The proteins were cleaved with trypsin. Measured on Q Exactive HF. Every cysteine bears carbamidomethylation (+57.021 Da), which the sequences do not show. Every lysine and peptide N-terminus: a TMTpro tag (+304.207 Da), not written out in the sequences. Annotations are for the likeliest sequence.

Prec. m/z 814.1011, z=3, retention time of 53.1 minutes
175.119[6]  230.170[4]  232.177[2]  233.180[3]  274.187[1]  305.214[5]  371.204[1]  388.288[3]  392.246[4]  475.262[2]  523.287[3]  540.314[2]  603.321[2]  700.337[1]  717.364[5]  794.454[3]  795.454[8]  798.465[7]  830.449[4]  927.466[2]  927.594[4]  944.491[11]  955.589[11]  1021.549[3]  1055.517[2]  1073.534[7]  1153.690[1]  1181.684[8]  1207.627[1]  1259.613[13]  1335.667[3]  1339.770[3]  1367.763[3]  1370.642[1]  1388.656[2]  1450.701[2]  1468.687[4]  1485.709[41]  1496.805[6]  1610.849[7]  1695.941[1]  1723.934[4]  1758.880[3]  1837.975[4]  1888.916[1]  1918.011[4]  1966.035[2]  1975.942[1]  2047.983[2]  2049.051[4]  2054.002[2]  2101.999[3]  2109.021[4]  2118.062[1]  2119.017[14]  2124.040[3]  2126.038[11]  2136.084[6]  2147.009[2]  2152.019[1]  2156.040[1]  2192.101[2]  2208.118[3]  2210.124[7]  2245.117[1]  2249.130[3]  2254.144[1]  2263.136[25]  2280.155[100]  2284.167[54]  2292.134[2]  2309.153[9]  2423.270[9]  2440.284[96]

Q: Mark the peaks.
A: y1 at 175.119, y2 at 274.187, y4 at 475.262, y5 at 603.321, y6 at 717.364, y7 at 830.449, y8 at 944.491, y9 at 1073.534, y10 at 1259.613, y11 at 1388.656, y12 at 1485.709, y13 at 1918.011, y14 at 2049.051, b1 at 392.246, b2 at 523.287, b3 at 955.589, b5 at 1181.684, b6 at 1367.763, b7 at 1496.805, b8 at 1610.849, b9 at 1723.934, b10 at 1837.975, b11 at 1966.035, y3-NH3 at 371.204, y6-NH3 at 700.337, y8-NH3 at 927.466, y9-H2O at 1055.517, y11-H2O at 1370.642, y12-NH3 at 1468.687, a3 at 927.594, a5 at 1153.690, a6 at 1339.770, a9 at 1695.941, prec at 2440.284, whole tag at 305.214

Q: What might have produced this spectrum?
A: SMKPEWENLNQSNVR, probability 99%

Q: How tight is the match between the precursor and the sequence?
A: The error is -0.5 ppm, given a calculated m/z of 814.1015.

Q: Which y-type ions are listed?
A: y1, y2, y4, y5, y6, y7, y8, y9, y10, y11, y12, y13 and y14.